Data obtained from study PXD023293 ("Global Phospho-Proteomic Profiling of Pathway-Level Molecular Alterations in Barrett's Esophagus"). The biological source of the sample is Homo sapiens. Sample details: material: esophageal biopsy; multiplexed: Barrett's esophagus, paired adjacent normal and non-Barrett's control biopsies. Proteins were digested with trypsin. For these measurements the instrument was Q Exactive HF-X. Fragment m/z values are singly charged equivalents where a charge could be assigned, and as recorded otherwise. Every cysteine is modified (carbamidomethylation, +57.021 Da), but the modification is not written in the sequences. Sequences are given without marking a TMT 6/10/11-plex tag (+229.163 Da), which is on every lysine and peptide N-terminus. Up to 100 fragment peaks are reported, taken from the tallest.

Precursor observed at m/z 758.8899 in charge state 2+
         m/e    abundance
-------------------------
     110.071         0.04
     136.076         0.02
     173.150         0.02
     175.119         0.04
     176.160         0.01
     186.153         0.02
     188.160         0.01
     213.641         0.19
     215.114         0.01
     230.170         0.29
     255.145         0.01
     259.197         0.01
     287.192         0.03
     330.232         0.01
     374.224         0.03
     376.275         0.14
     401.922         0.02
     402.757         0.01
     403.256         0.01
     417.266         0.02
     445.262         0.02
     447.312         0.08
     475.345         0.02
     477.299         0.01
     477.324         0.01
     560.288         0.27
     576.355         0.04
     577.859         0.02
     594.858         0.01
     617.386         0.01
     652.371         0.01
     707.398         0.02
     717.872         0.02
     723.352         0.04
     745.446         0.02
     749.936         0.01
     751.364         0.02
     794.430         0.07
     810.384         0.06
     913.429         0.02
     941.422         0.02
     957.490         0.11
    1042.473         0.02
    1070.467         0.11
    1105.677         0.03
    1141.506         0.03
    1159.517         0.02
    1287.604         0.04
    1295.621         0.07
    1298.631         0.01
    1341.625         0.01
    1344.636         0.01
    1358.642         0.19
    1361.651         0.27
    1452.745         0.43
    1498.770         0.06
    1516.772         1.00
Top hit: GSADYSMEAK
Confidence in the match: confident, 99%
Alternatives: -
Mods: only the fixed ones
Calculated monoisotopic mass: 1515.7645 Da
Matched intensity: 59%
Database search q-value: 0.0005
Species: Homo sapiens
Precursor neutral mass: 1515.765 Da
Residues whose order the peaks leave open: none
Fragment ions: Y immonium at 136.076 | cleaved tag at 230.170 | a1 at 259.197 | b1 at 287.192 | b2 at 374.224 | y1 at 376.275 | a3 at 417.266 | b3 at 445.262 | y2 at 447.312 | b4 at 560.288 | y3 at 576.355 | y4 at 707.398 | b5 at 723.352 | y5 at 794.430 | b6 at 810.384 | a7 at 913.429 | b7 at 941.422 | y6 at 957.490 | a8 at 1042.473 | b8 at 1070.467 | b9 at 1141.506 | precursor at 1516.772